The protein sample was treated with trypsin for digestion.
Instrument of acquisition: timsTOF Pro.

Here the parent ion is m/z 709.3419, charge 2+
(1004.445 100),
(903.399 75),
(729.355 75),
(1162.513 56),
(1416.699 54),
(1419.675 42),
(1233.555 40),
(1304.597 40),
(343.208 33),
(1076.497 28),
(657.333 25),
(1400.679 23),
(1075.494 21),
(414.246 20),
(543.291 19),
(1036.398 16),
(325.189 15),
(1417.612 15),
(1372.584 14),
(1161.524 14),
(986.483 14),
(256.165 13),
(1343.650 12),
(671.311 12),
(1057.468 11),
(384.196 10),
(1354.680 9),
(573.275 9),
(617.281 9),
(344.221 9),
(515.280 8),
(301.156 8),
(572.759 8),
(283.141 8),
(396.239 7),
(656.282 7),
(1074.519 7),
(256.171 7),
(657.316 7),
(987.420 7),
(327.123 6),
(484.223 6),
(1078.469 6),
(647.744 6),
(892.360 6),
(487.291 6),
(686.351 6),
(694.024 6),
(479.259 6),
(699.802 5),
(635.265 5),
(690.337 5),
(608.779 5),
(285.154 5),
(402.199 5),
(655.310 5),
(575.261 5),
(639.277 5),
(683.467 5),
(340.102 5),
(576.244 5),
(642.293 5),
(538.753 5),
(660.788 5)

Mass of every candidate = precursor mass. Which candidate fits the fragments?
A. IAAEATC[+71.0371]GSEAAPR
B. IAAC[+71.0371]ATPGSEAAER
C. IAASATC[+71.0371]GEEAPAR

IAASATC[+71.0371]GEEAPAR, option C.

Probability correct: 0.99
Peak identities: 256.165: b3, 325.189: b4-H2O, 343.208: y3, 414.246: y4, 487.291: a6, 515.280: b6, 543.291: y5, 572.759: y11-H2O++, 617.281: y12++, 655.310: y6-NH3, 671.311: b7-H2O, 729.355: y7, 903.399: y8, 987.420: y9-NH3, 1004.445: b10, 1057.468: b11-H2O, 1075.494: b11, 1076.497: b11 M+1, 1162.513: y11, 1233.555: y12, 1304.597: y13